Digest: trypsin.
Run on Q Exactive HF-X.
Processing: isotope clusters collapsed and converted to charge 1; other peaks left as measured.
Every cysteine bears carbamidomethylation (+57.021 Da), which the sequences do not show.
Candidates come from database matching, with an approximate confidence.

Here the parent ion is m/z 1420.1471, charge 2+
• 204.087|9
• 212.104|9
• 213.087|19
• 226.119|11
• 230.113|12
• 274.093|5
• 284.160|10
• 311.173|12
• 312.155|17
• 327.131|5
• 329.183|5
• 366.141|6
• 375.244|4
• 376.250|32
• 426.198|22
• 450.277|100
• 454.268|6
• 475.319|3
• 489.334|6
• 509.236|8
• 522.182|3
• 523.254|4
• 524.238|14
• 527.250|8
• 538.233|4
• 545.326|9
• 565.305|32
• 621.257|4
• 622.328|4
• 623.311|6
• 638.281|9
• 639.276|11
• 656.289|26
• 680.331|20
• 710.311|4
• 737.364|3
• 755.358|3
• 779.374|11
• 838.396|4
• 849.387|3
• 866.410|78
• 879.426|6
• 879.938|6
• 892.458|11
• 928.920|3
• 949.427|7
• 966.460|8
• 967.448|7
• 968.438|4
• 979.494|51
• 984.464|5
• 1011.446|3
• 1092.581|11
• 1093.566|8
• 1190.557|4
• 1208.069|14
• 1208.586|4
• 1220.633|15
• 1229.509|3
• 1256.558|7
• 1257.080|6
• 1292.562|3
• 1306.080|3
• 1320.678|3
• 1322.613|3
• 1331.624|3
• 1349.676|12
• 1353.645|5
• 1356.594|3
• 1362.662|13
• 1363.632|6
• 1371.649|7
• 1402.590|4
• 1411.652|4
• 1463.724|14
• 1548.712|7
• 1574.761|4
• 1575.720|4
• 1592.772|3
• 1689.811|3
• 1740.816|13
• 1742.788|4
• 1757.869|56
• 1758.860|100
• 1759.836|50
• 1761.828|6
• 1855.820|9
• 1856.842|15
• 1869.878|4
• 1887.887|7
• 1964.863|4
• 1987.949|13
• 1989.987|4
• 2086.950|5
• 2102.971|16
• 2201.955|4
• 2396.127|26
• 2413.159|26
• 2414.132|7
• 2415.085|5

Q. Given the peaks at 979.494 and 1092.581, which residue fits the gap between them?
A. Subtraction gives 113.087, which matches the residue mass of leucine or isoleucine (L/I) (113.084).

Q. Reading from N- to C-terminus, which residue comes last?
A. R, arginine.

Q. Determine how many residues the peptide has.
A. Residue count: 24.

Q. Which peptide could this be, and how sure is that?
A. QTVPDVNTEPS[Phospho]QNEQIIWDDPTAR[Label:13C(6)]
P(correct): 99%

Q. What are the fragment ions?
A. {"y15-H3PO4 M+1": 1758.860, "y4": 450.277, "y7": 866.410, "y15-H3PO4": 1757.869, "y8": 979.494, "y5": 565.305, "internal-PDVNTE": 656.289, "internal-PDVN": 426.198, "y6": 680.331, "b2-NH3": 213.087, "b3-NH3": 312.155, "y10": 1220.633, "b5-NH3": 524.238, "y12": 1463.724, "y17-H3PO4": 1987.949, "b3-H2O": 311.173, "y11": 1349.676, "b2": 230.113, "y9": 1092.581, "y15": 1855.820, "b2-H2O": 212.104, "b9-H2O": 966.460, "internal-PDVNT": 527.250, "y15-H3PO4^2": 879.426, "b3": 329.183, "b9": 984.464, "b8-NH3": 838.396, "b5-H2O": 523.254, "y13-NH3": 1574.761, "y7-NH3": 849.387}

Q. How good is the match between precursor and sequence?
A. The expected m/z is 1420.1475, making the error -0.3 ppm.

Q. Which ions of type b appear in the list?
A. b2, b3 and b9.

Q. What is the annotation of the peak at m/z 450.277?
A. At m/z 450.277 the ion is y4, which denotes the last 4 residues (PTAR), charge 1+.

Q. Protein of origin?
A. DNA topoisomerase 2-binding protein 1 (TOPBP1, Q92547), residues 1128 to 1151.